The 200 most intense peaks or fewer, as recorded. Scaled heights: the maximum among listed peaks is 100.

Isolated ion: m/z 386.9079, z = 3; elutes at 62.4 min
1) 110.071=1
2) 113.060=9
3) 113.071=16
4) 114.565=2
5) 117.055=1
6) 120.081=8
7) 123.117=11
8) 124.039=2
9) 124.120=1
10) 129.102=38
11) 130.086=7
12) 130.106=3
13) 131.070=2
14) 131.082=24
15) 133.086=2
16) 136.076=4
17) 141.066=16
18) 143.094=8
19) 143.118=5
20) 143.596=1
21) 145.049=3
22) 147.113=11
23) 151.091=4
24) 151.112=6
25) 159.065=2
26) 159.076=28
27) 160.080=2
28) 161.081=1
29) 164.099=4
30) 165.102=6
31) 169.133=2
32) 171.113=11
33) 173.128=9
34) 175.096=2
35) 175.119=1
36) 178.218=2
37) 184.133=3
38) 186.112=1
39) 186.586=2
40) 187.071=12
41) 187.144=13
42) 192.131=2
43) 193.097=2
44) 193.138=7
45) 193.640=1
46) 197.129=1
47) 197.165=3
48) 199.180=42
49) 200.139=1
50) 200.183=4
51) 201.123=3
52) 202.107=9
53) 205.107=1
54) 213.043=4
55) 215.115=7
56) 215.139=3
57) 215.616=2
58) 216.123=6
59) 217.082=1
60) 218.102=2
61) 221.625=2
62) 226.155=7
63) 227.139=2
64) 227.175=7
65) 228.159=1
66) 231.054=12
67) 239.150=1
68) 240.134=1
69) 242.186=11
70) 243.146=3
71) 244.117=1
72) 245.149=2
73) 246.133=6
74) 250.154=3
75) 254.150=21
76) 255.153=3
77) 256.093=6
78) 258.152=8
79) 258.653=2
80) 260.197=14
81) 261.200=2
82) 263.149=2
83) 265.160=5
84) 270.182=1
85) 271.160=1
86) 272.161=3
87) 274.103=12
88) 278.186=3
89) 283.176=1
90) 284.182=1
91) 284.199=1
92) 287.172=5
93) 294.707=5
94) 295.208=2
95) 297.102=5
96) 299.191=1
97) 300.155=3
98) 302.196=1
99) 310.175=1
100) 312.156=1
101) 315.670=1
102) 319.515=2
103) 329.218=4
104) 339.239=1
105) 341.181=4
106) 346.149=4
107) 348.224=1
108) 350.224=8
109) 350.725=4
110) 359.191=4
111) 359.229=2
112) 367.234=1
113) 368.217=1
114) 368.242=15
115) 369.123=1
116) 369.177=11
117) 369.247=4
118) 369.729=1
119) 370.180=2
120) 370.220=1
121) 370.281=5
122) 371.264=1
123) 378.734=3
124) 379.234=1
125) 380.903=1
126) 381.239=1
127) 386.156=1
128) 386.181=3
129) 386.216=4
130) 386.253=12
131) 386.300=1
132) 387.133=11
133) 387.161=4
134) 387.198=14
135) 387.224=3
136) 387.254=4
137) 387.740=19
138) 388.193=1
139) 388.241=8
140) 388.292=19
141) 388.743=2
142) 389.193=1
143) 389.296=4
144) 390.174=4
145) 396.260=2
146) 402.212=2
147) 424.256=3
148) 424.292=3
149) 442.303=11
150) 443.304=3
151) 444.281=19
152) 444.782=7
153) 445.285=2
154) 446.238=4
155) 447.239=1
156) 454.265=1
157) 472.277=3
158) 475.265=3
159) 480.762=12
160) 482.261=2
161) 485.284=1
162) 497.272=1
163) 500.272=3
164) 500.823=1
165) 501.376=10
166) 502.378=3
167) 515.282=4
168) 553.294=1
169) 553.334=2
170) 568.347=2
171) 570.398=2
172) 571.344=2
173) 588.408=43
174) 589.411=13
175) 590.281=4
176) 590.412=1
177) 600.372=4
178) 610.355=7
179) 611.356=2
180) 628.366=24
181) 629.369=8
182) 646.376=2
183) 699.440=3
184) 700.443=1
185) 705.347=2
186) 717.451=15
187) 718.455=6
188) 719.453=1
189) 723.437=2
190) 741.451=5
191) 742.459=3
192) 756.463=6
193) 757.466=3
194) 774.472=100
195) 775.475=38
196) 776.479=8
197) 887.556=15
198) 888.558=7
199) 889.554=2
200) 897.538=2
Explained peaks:
| m/z | ion |
|---|---|
| 147.113 | y1 |
| 260.197 | y2 |
| 501.376 | y4 |
| 588.408 | y5 |
| 294.707 | y5²⁺ |
| 717.451 | y6 |
| 359.229 | y6²⁺ |
| 774.472 | y7 |
| 887.556 | y8 |
| 444.281 | y8²⁺ |
| 500.823 | y9²⁺ |
| 159.076 | b2 |
| 272.161 | b3 |
| 129.102 | y1-H2O |
| 130.086 | y1-NH3 |
| 242.186 | y2-H2O |
| 370.281 | y3-H2O |
| 371.264 | y3-NH3 |
| 570.398 | y5-H2O |
| 699.440 | y6-H2O |
| 350.224 | y6-H2O²⁺ |
| 756.463 | y7-H2O |
| 378.734 | y7-H2O²⁺ |
| 141.066 | b2-H2O |
| 254.150 | b3-H2O |
| 367.234 | b4-H2O |
| 424.256 | b5-H2O |
| 553.294 | b6-H2O |
| 131.082 | a2 |
| 380.903 | prec-H2O³⁺ |
| 143.118 | int(LG-CO) |
| 171.113 | int(LG) |
| 173.128 | int(SL-CO) |
| 187.071 | int(GE) |
| 187.144 | int(TL-CO) |
| 197.129 | int(TL-H2O) |
| 199.180 | int(LL-CO) |
| 201.123 | int(SL) |
| 215.139 | int(TL) |
| 217.082 | int(ES) |
| 227.175 | int(LL) |
| 256.093 | int(GES-H2O) |
| 274.103 | int(GES) |
| 284.199 | int(LLG) |
| 300.155 | int(LGE) |
| 329.218 | int(SLK) |
| 442.303 | int(SLKL) |
| 130.106 | y1-H2O isotope |
| 160.080 | b2 isotope |
| 200.183 | int(LL-CO) isotope |
| 255.153 | b3-H2O isotope |
| 261.200 | y2 isotope |
| 295.208 | y5²⁺ isotope |
| 350.725 | y6-H2O²⁺ isotope |
| 379.234 | y7-H2O²⁺ isotope |
| 381.239 | prec-H2O³⁺ isotope |
| 443.304 | int(SLKL) isotope |
| 444.782 | y8²⁺ isotope |
| 445.285 | y8²⁺ 2nd isotope |
| 502.378 | y4 isotope |
| 589.411 | y5 isotope |
| 590.412 | y5 2nd isotope |
| 700.443 | y6-H2O isotope |
| 718.455 | y6 isotope |
| 719.453 | y6 2nd isotope |
| 757.466 | y7-H2O isotope |
| 775.475 | y7 isotope |
| 776.479 | y7 2nd isotope |
| 888.558 | y8 isotope |
| 889.554 | y8 2nd isotope |
Best hit: GTLLGESLKLK - firm
Modified residues: none | Chemical formula: C52H95N13O16 | Calculated mass: 1157.7020 Da | Error: -0.1 ppm | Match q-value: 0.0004 | Precursor neutral mass: 1157.702 Da

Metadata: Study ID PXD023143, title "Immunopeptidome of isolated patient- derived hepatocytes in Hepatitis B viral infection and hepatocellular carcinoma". Taxonomy: Homo sapiens. Sample conditions: extract: HLA-I bound peptides (immunoprecipitation). The peptides under study were measured in the absence of a protease digestion step. The spectra come from Orbitrap Fusion Lumos, and fragmentation was by HCD.